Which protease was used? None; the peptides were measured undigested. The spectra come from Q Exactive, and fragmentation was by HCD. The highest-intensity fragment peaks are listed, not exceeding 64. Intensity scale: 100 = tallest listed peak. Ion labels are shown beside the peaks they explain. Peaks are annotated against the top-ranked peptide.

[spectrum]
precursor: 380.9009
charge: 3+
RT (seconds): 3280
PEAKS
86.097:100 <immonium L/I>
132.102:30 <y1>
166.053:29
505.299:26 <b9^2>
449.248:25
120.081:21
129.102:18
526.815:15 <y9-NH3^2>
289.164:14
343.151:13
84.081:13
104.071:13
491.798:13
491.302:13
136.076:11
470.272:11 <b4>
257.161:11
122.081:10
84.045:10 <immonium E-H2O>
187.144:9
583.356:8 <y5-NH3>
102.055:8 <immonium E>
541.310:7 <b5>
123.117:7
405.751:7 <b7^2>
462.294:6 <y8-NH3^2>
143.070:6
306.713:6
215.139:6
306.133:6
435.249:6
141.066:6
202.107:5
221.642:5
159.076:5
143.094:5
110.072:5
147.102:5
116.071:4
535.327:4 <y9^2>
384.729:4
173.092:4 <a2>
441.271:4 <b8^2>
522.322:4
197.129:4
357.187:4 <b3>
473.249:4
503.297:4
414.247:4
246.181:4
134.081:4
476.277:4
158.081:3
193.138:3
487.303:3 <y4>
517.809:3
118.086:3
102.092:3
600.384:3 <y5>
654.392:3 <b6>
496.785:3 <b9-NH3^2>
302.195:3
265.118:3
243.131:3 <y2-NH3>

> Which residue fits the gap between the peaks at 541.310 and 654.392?
The spacing of 113.082 matches leucine or isoleucine (L/I), whose residue mass is 113.084.

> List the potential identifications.
AERLAIRAQL (very strong)

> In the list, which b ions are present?
b3, b4, b5, b6, b7, b8 and b9.

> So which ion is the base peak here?
m/z 86.097: immonium L/I, the immonium ion of leucine or isoleucine.

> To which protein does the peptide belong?
NADH dehydrogenase [ubiquinone] 1 beta subcomplex subunit 4 (NDUFB4, O95168), residues 34 to 43.